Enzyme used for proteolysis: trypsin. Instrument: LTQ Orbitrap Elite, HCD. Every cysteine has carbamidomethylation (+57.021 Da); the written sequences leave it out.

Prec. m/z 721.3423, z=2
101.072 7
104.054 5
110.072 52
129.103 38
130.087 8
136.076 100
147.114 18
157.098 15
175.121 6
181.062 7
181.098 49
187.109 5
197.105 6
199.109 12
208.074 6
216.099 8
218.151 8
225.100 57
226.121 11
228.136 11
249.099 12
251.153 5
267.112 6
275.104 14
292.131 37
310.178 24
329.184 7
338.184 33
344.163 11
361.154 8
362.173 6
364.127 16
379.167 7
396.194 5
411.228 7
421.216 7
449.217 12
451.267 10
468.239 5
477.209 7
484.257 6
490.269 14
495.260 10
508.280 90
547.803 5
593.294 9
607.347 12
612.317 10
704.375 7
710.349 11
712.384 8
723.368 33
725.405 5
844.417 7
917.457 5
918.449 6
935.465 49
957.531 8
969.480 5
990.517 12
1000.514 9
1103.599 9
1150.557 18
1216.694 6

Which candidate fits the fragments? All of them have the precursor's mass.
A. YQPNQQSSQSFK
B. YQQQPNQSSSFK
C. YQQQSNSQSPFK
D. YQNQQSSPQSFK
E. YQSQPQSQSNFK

Which one? E, YQSQPQSQSNFK. How many b and y ions does each candidate match? 3 for A, 4 for B, 3 for C, 3 for D and 8 for E.

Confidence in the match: almost certain, 99%
Labelled peaks:
* 101.072 = imm Q
* 129.103 = y1-H2O
* 130.087 = y1-NH3
* 136.076 = imm Y
* 147.114 = y1
* 275.104 = b2-NH3
* 292.131 = b2
* 361.154 = b3-H2O
* 379.167 = b3
* 468.239 = y8(2+)
* 477.209 = internal-QSNF
* 495.260 = y4
* 710.349 = y6
* 917.457 = y8-H2O
* 935.465 = y8
* 1150.557 = y10